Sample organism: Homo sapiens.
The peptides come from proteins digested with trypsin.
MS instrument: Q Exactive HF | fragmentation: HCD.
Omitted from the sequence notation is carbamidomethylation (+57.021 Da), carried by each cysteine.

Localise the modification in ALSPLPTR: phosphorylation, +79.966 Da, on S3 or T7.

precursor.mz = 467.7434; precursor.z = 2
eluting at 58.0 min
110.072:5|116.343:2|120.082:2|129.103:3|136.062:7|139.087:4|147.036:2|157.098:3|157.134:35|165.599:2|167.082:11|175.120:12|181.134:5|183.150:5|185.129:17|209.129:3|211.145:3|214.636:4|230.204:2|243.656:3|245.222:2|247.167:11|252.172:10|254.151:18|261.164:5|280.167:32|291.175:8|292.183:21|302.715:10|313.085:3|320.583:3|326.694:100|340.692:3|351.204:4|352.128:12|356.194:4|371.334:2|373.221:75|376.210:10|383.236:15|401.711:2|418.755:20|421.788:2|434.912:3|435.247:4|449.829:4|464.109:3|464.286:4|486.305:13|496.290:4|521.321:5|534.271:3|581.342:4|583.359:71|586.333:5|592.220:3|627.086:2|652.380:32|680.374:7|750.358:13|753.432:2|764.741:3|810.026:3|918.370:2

Position of the modification: S3. Written out: ALS[Phospho]PLPTR. Agreement with y5(2+) at 292.183, y3 at 373.221 and y5 at 583.359 is found for S3 but not for T7.

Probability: 99%
Explained peaks: 157.134 is a2; 175.120 is y1; 183.150 is int. PL-CO; 185.129 is b2; 211.145 is int. PL; 243.656 is y4(2+); 254.151 is b3-H3PO4; 292.183 is y5(2+); 326.694 is y6-H3PO4(2+); 351.204 is b4-H3PO4; 352.128 is b3; 356.194 is y3-NH3; 373.221 is y3; 383.236 is y7-H3PO4(2+); 418.755 is p-H3PO4(2+); 464.286 is b5-H3PO4; 486.305 is y4; 583.359 is y5; 652.380 is y6-H3PO4; 750.358 is y6